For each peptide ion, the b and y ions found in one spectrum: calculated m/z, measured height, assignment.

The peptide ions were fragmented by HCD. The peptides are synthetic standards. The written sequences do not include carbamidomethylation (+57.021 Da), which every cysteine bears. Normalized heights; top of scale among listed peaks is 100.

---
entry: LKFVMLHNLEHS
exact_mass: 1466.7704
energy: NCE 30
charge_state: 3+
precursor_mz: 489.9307
peak_list:
  613.803: 100  # y10++
  490.735: 39  # y8++
  736.337: 37  # y6
  540.269: 32  # y9++
  243.109: 30  # y2
  677.850: 28  # y11++
  980.462: 27  # y8
  599.278: 25  # y5
  242.186: 24  # b2
  368.672: 23  # y6++
  849.421: 18  # y7
  425.214: 11  # y7++
  389.255: 9  # b3
  485.235: 9  # y4
  372.151: 7  # y3
  619.364: 6  # b5
  106.050: 5  # y1
  492.278: 5  # b8++
  1079.530: 5  # y9
  435.257: 3  # b7++
  732.448: 3  # b6
  548.820: 2  # b9++
  613.342: 2  # b10++

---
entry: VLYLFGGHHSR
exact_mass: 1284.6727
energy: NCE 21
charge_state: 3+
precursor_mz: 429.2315
peak_list:
  537.267: 100  # y9++
  399.194: 24  # y7++
  455.736: 19  # y8++
  593.809: 18  # y10++
  213.160: 16  # b2
  797.380: 9  # y7
  650.312: 6  # y6
  325.660: 3  # y6++
  262.151: 2  # y2
  376.223: 2  # b3
  593.290: 1  # y5

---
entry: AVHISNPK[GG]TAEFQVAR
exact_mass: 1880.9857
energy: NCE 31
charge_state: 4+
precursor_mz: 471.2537
peak_list:
  345.224: 100  # y3
  246.156: 42  # y2
  473.283: 42  # y4
  622.331: 39  # b6
  308.172: 33  # b3
  175.119: 30  # y1
  604.323: 20  # y15+++
  421.256: 19  # b4
  630.838: 14  # y10++
  749.394: 14  # y6
  508.288: 12  # b5
  631.828: 12  # b11++
  769.392: 10  # b13++
  513.263: 8  # b13+++
  461.243: 7  # y8++
  481.264: 7  # b8++
  731.376: 7  # y12++
  171.113: 6  # b2
  705.362: 6  # b12++
  567.307: 5  # b10++
  719.383: 5  # b7
  820.431: 5  # y7
  921.479: 5  # y8
  310.679: 4  # y5++
  173.116: 3  # y3++
  582.312: 3  # y9++
  961.521: 3  # b8

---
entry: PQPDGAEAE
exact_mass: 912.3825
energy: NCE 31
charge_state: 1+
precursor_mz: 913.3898
peak_list:
  688.278: 100  # y7
  226.119: 26  # b2
  438.198: 8  # b4
  566.257: 7  # b6
  695.299: 7  # b7
  766.337: 7  # b8
  495.220: 3  # b5
  219.098: 2  # y2
  476.199: 2  # y5
  591.226: 2  # y6
  816.337: 2  # y8

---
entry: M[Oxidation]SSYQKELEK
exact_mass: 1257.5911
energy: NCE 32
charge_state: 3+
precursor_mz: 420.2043
peak_list:
  147.113: 100  # y1
  518.282: 68  # y4
  646.377: 54  # y5
  389.239: 53  # y3
  469.253: 50  # y7++
  276.155: 38  # y2
  512.769: 31  # y8++
  556.285: 31  # y9++
  774.436: 26  # y6
  323.692: 16  # y5++
  387.721: 12  # y6++
  235.075: 10  # b2
  937.499: 9  # y7
  322.107: 8  # b3
  492.229: 7  # b8++
  485.170: 5  # b4
  870.366: 4  # b7

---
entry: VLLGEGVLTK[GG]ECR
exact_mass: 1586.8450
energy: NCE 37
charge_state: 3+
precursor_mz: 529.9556
peak_list:
  920.462: 100  # y6
  807.378: 88  # y5
  213.160: 38  # b2
  1076.552: 37  # y8
  706.330: 33  # y4
  335.150: 21  # y2
  464.192: 21  # y3
  1262.616: 21  # y10
  1019.530: 13  # y7
  175.119: 10  # y1
  404.193: 8  # y5++
  460.735: 8  # y6++
  1205.594: 4  # y9
  569.329: 3  # b6
  631.812: 3  # y10++
  538.779: 2  # y8++

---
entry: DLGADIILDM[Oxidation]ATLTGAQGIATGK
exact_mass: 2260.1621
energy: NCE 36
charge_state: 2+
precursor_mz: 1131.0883
peak_list:
  472.204: 100  # b5
  357.177: 79  # b4
  585.288: 76  # b6
  229.118: 73  # b2
  376.219: 73  # y4
  802.442: 48  # y9
  286.140: 47  # b3
  546.325: 47  # y6
  305.182: 44  # y3
  903.489: 39  # y10
  204.134: 34  # y2
  698.372: 24  # b7
  674.383: 22  # y7
  1016.573: 19  # y11
  1117.621: 19  # y12
  745.420: 14  # y8
  147.113: 12  # y1
  489.303: 11  # y5
  1188.658: 8  # y13
  1335.694: 4  # y14
  811.456: 3  # b8
  1450.721: 3  # y15

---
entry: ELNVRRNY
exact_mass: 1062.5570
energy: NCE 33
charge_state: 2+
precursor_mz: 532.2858
peak_list:
  467.764: 100  # y7++
  441.749: 74  # b7++
  384.727: 36  # b6++
  452.225: 20  # y3
  243.134: 19  # b2
  411.222: 16  # y6++
  357.177: 13  # b3
  182.081: 11  # y1
  354.201: 7  # y5++
  612.346: 7  # b5
  296.124: 6  # y2
  821.438: 4  # y6
  456.245: 2  # b4
  608.326: 2  # y4
  768.448: 2  # b6

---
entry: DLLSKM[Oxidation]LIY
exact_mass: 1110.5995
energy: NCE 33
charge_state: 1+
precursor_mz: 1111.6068
peak_list:
  704.365: 100  # b6
  229.118: 99  # b2
  342.202: 94  # b3
  429.234: 91  # b4
  817.449: 88  # b7
  557.329: 52  # b5
  930.533: 33  # b8
  683.380: 23  # y5
  295.165: 8  # y2
  770.412: 8  # y6
  182.081: 6  # y1

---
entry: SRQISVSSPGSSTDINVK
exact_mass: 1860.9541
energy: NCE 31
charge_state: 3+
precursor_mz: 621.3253
peak_list:
  509.264: 100  # y10++
  845.448: 85  # b8
  920.468: 51  # y9
  1017.521: 47  # y10
  671.383: 38  # b6
  500.265: 30  # b10++
  572.315: 28  # b5
  758.416: 26  # b7
  776.415: 26  # y7
  863.447: 25  # y8
  473.308: 19  # y4
  689.383: 19  # y6
  147.113: 15  # y1
  360.224: 15  # y3
  485.283: 13  # b4
  552.780: 9  # y11++
  588.335: 9  # y5
  999.522: 9  # b10
  246.181: 8  # y2
  286.661: 6  # b5++
  379.711: 6  # b7++
  244.140: 4  # b2
  336.195: 4  # b6++
  372.199: 4  # b3
  1191.585: 4  # y12
  423.227: 2  # b8++
  543.781: 2  # b11++

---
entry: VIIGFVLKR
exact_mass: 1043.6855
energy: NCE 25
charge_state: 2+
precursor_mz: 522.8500
peak_list:
  416.774: 100  # y7++
  832.540: 85  # y7
  213.160: 54  # b2
  719.456: 54  # y6
  473.316: 19  # y8++
  662.435: 11  # y5
  175.119: 10  # y1
  515.366: 8  # y4
  326.244: 7  # b3
  360.232: 7  # y6++
  416.298: 6  # y3
  383.265: 5  # b4
  303.214: 4  # y2

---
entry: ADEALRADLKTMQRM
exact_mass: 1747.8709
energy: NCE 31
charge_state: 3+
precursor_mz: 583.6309
peak_list:
  666.306: 100  # y5
  842.400: 91  # b8
  454.246: 69  # y7++
  565.258: 30  # y4
  781.911: 30  # y13++
  955.484: 24  # b9
  839.424: 22  # y14++
  397.704: 21  # y6++
  717.389: 21  # y12++
  187.071: 20  # b2
  434.218: 14  # y3
  656.336: 13  # b6
  681.871: 12  # y11++
  316.114: 10  # b3
  794.401: 10  # y6
  592.817: 8  # b11++
  625.329: 4  # y10++
  1083.579: 4  # b10
  150.058: 3  # y1
  333.657: 3  # y5++
  387.151: 3  # b4
  306.159: 2  # y2
  421.704: 2  # b8++
  542.293: 2  # b10++
  907.485: 2  # y7
  500.235: 1  # b5
  547.278: 1  # y9++
  727.373: 1  # b7